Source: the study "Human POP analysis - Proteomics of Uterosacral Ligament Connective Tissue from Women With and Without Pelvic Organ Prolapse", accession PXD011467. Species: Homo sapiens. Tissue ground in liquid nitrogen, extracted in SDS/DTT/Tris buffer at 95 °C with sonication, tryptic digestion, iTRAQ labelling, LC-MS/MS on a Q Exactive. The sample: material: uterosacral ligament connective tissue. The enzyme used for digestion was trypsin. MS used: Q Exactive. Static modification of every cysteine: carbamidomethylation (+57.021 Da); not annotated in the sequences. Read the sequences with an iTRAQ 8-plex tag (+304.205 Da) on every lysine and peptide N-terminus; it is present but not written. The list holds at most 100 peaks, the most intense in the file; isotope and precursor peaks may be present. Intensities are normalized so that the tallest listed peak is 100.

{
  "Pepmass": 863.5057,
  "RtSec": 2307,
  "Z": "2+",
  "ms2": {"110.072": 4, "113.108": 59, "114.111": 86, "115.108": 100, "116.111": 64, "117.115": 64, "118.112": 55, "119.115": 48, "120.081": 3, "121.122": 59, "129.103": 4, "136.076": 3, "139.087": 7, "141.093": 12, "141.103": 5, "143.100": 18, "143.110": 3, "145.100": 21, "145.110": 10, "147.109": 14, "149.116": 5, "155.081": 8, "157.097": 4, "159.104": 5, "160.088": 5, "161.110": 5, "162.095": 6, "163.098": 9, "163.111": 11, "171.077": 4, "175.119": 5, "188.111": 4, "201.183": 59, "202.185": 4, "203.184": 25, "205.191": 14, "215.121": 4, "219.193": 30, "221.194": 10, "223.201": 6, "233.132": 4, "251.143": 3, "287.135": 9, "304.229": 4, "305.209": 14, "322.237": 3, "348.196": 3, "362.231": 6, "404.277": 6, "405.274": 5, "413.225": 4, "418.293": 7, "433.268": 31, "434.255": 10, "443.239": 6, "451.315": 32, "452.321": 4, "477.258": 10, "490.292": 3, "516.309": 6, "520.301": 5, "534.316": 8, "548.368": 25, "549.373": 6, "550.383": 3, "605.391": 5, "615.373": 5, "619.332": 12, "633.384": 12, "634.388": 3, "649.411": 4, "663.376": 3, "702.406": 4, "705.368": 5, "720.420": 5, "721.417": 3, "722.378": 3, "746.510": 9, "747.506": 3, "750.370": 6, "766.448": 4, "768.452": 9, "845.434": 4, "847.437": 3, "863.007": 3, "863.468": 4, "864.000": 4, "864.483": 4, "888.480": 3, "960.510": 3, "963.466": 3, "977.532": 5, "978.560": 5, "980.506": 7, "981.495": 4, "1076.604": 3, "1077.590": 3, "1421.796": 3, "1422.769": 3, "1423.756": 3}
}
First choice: QSLTMDPVVK [90%]
PTMs: only the fixed ones | Elemental formula: C62[13C]14H132N18[15N]2O22S | Calculated monoisotopic mass: 1724.9956 Da | Precursor mass error: +0.7 ppm | Explained intensity: 54% | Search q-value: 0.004 | Species: Homo sapiens | Measured neutral mass: 1724.997 Da | Order not shown by the fragments: T4-D6, P7-V8
Annotated peaks: reporter ion at 113.108; reporter ion at 114.111; reporter ion at 115.108; reporter ion at 116.111; reporter ion at 117.115; reporter ion at 118.112; reporter ion at 119.115; reporter ion at 121.122; cleaved tag at 305.209; a1 at 405.274; b1 at 433.268; y1 at 451.315; y1 isotope at 452.321; b2 at 520.301; y2 at 550.383; a3 at 605.391; b3-H2O at 615.373; b3 at 633.384; b3 isotope at 634.388; y4 at 746.510; b6-NH3 at 963.466; b6 at 980.506
Looks chimeric with: QTVSWAVTPK (2+, m/z 863.01): b2 at 534.316; y2 at 548.368; y3 at 649.411; b4 at 720.420; b6 at 977.532; b7 at 1076.604